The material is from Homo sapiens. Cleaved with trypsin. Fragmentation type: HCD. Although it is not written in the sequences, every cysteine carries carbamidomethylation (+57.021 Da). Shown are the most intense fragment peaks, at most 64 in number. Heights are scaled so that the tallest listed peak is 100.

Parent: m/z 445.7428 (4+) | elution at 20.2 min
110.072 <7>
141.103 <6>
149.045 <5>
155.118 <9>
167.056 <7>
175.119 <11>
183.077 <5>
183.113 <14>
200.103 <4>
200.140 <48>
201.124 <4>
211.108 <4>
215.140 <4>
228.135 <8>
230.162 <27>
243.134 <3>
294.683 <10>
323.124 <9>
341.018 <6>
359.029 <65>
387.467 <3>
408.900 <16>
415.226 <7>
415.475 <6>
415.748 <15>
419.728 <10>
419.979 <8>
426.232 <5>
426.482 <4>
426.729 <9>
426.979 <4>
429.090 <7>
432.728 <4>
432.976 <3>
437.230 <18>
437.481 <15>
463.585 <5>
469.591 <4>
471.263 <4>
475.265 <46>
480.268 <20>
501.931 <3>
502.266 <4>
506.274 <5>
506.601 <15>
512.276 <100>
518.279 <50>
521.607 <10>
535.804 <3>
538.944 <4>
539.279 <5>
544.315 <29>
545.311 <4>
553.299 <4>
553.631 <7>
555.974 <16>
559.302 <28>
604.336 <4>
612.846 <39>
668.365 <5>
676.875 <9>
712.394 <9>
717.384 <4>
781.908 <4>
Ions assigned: 175.119 -> y1 +R | 230.162 -> y3^2 +KR | 294.683 -> y4^2 +E | 415.748 -> y6^2 +LE | 480.268 -> y7^2 +E | 544.315 -> y8^2 +K | 612.846 -> y9^2 +H | 408.900 -> y9^3 | 676.875 -> y10^2 +Q | 712.394 -> y11^2 +A | 475.265 -> y11^3 | 518.279 -> y12^3 +E | 555.974 -> y13^3 +L | 228.135 -> b2 +NL | 471.263 -> y7-H2O^2 | 535.804 -> y8-NH3^2 | 604.336 -> y9-NH3^2 | 668.365 -> y10-NH3^2 | 211.108 -> b2-NH3 | 200.140 -> a2 | 200.103 -> int. AQ | 215.140 -> int. LE-CO | 243.134 -> int. LE | 110.072 -> immonium H
Proposed peptide: NLEAQHKELEEKRR
Estimated confidence: firm, 99%
Formula: C74H126N26O25 | Error: +1.9 ppm | Cleavages seen: 11 of 13 | From protein: Septin-7 (SEPTIN7, Q16181) | Protein positions: 389-402